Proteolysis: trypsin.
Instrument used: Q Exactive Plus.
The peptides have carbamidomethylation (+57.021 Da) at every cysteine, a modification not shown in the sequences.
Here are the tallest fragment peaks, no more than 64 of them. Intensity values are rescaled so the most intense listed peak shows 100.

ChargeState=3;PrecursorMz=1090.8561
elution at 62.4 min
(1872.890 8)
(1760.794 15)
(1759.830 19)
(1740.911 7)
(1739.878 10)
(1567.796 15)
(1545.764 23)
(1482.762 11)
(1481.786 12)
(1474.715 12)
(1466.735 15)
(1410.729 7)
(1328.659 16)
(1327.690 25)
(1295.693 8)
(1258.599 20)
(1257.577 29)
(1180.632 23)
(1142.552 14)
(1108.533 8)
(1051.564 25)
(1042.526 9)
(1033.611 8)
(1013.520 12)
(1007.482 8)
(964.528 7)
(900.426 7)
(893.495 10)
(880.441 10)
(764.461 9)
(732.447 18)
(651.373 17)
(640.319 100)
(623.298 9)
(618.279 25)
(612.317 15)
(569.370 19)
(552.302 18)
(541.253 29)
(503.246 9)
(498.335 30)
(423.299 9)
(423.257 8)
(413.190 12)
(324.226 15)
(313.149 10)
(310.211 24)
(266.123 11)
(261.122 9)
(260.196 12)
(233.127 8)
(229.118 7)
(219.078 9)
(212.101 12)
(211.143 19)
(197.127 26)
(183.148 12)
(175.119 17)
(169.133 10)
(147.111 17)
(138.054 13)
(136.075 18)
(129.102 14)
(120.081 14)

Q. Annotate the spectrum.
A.
- immonium F, 120.081
- y1-18, 129.102
- immonium Y, 136.075
- y1, 147.111
- int. VP-28, 169.133
- int. VP, 197.127
- int. PN, 212.101
- int. AM(ox), 219.078
- int. VE, 229.118
- int. PY-28, 233.127
- y2, 260.196
- int. PY, 261.122
- b3, 266.123
- int. PNT, 313.149
- b4, 413.190
- y3, 423.257
- int. PYLE, 503.246
- b5, 541.253
- y4, 552.302
- int. PYLED, 618.279
- b6-17, 623.298
- b6, 640.319
- y5, 651.373
- y6, 764.461
- y7, 893.495
- b8, 900.426
- y8, 964.528
- y18(2+), 1007.482
- b9, 1013.520
- y9, 1051.564
- b10, 1142.552
- y10, 1180.632
- b11, 1257.577
- y22-18(2+), 1258.599
- y11, 1327.690
- y12, 1474.715
- y13, 1545.764

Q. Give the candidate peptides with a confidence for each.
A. {"AGHFQVPYLEDPNTGVAM(ox)FESAEIVEYLK": "99%"}

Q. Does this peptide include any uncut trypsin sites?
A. Missed cleavages: none.

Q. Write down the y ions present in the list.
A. y1, y2, y3, y4, y5, y6, y7, y8, y9, y10, y11, y12, y13 and y18.

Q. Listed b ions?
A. b3, b4, b5, b6, b8, b9, b10 and b11.